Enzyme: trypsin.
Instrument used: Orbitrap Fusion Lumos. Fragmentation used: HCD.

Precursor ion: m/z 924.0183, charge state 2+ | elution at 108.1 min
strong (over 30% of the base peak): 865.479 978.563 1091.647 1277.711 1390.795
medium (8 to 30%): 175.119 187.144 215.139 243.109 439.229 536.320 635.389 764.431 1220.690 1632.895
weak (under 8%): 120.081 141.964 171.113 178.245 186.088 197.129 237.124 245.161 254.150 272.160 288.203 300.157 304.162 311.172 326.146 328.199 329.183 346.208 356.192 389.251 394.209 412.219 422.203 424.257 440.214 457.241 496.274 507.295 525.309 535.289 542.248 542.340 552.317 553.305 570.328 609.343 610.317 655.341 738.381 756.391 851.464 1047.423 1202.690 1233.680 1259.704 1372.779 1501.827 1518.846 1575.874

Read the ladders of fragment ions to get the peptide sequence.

The precursor appears at m/z 924.0183 with charge 2+; its neutral mass is 1846.022 Da.

y series, C-terminal end first, starting from the mass of water plus a proton (19.018):
y1 175.119: +156.101 = R
y2 288.203: +113.084 = L/I
y3 389.251: +101.048 = T
y4 536.320: +147.069 = F
y5 635.389: +99.069 = V
y6 764.431: +129.042 = E
y7 865.479: +101.048 = T
y8 978.563: +113.084 = L/I
y9 1091.647: +113.084 = L/I
y10 1220.690: +129.043 = E
y11 1277.711: +57.021 = G
y12 1390.795: +113.084 = L/I
y13 1518.846: +128.051 = Q
y14 1575.874: +57.028 = G
y15 1632.895: +57.021 = G
Step from the last y ion to MH+: 214.13 = possibly L/I + T

b ladder, read from the N-terminal end, beginning with a proton (1.007):
b2 215.139: +214.132 = possibly L/I + T
b3 272.160: +57.021 = G
b4 329.183: +57.023 = G
b5 457.241: +128.058 = Q
b6 570.328: +113.087 = L/I
b 756.391: +186.063 = possibly W, or A + D, or E + G

Reading, N- to C-terminus: (214.132 Da)GGQLGELLTEVFTLR (unresolved stretches are given as masses). Any L could be I.

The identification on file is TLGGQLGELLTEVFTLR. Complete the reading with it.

TL weighs 214.132, for the gap of 214.132.
The peptide's calculated mass is 1846.020 Da.

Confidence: almost certain
Peak labels:
120.081,imm(F)
171.113,internal LG
175.119,y1
186.088,internal GQ
187.144,a2
197.129,b2-H2O
215.139,b2
243.109,internal GGQ
254.150,b3-H2O
272.160,b3
288.203,y2
300.157,internal LGE
311.172,b4-H2O
329.183,b4
356.192,internal LGGQ
389.251,y3
439.229,b5-H2O
440.214,b5-NH3
457.241,b5
536.320,y4
552.317,b6-H2O
570.328,b6
610.317,b7-NH3
635.389,y5
738.381,b8-H2O
756.391,b8
764.431,y6
851.464,b9-H2O
865.479,y7
978.563,y8
1091.647,y9
1202.690,y10-H2O
1220.690,y10
1259.704,y11-H2O
1277.711,y11
1372.779,y12-H2O
1390.795,y12
1501.827,y13-NH3
1518.846,y13
1575.874,y14
1632.895,y15